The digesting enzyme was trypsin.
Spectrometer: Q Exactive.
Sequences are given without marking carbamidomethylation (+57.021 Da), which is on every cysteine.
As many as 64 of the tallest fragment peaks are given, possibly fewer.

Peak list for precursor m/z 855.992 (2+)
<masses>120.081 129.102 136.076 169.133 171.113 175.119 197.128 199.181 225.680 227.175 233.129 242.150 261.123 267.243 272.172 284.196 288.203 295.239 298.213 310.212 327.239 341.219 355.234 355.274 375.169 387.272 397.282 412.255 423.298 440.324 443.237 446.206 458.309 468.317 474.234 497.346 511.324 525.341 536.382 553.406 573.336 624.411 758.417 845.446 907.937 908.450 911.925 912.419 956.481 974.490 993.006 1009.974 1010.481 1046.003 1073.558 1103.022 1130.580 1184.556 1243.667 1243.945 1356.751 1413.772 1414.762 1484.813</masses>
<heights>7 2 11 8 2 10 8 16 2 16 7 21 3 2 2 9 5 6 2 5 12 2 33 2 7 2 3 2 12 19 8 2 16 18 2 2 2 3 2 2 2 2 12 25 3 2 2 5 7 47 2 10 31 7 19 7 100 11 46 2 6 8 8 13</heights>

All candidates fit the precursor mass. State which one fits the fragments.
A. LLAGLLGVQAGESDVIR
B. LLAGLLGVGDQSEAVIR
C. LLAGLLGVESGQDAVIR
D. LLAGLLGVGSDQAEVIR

The answer is C. Ion matches (b and y): 14 for A, 15 for B, 18 for C and 14 for D.

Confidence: near certain, 99%
Interpreted peaks:
mz,ion
171.113,internal-GL
175.119,y_1
199.181,a_2
227.175,b_2
242.150,internal-LAG
284.196,internal-GLL
288.203,y_2
298.213,b_3
327.239,a_4
341.219,internal-GLLG
355.234,b_4
387.272,y_3
440.324,a_5
458.309,y_4
468.317,b_5
573.336,y_5
758.417,y_7
845.446,y_8
956.481,y_9-H2O
974.490,y_9
1073.558,y_10
1130.580,y_11
1243.667,y_12
1356.751,y_13
1413.772,y_14
1484.813,y_15